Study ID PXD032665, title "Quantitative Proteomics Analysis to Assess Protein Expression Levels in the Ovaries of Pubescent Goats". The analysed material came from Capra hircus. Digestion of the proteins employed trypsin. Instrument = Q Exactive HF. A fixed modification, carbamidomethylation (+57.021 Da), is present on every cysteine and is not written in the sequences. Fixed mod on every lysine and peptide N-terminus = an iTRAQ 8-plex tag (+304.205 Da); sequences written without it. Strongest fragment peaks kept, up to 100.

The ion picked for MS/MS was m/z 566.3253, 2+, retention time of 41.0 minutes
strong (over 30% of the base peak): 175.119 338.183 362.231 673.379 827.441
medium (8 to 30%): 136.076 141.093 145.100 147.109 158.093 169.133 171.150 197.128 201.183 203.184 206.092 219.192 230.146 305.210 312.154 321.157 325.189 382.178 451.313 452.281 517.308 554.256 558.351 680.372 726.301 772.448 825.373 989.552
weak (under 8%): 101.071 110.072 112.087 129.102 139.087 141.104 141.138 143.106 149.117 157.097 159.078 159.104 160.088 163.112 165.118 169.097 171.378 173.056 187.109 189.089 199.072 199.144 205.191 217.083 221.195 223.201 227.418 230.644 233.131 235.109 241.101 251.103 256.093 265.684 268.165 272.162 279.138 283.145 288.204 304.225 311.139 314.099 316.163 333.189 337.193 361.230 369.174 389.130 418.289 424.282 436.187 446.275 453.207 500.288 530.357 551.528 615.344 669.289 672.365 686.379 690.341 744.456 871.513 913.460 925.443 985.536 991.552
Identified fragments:
  175.119 y1
  136.076 imm. Y
  158.093 y1-NH3
  305.210 intact tag
  680.372 y6
  452.281 b1
  517.308 y5
  686.379 b3
  112.087 imm. R-NH3
  615.344 b2
  333.189 y3
  316.163 y3-NH3
  424.282 a1
  446.275 y4
  500.288 y5-NH3
Best hit: FYALSAR
Estimated probability: 85%
Other candidates: none
Calculated mass: 1130.6391 Da
Share of listed intensity explained: 18%
Bonds covered: 5 of 6